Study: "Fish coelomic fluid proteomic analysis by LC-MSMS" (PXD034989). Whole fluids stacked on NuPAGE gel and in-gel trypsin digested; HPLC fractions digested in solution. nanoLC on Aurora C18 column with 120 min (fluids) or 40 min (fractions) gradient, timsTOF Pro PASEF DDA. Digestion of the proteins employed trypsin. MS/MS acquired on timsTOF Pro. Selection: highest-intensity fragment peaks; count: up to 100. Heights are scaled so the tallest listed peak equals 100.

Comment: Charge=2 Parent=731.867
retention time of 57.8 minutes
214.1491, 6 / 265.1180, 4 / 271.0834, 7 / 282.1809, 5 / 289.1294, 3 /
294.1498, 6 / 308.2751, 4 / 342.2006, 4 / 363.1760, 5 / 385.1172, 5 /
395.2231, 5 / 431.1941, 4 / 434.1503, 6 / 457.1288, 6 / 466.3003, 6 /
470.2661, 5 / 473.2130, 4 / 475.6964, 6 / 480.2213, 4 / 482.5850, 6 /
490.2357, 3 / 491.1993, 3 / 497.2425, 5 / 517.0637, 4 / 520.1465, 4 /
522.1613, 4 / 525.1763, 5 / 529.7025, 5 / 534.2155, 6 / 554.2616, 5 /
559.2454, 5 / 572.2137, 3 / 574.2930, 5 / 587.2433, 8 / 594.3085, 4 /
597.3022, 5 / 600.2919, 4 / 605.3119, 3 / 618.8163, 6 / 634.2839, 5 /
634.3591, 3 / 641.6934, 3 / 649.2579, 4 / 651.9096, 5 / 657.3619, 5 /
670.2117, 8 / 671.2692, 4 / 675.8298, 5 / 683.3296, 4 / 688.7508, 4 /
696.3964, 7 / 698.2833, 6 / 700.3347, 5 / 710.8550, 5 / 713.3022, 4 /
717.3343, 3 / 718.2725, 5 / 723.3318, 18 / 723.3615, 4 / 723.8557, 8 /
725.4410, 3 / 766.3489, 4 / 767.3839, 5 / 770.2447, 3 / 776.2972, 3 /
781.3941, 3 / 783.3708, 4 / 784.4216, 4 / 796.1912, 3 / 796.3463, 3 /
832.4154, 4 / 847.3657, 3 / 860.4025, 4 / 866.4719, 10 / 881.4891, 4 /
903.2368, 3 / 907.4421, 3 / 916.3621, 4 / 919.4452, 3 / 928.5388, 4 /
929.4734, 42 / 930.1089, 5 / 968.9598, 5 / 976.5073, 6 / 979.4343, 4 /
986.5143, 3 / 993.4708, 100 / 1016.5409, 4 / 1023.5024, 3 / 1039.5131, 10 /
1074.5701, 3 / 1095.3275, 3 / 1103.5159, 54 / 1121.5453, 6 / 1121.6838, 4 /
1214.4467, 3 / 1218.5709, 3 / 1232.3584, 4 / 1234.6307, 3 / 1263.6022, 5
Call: LDIQPDM(ox)NLLM(ox)K (98%)
Elemental formula: C62H107N15O21S2
Monoisotopic mass: 1461.7207 Da
Cleavages seen: 6 of 11
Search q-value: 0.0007
Residues whose order the peaks leave open: L1-D2, P5-D6, N8-L10, M11-K12
Matched peaks: 294.15 y2; 634.36 y5; 781.39 y6; 993.47 y8; 497.24 y8(2+); 1121.55 y9; 1234.63 y10; 342.20 b3; 470.27 b4; 929.47 y8-CH4SO; 1103.52 y9-H2O; 723.36 parent-NH3(2+); 700.33 int(PDM(ox)NLL)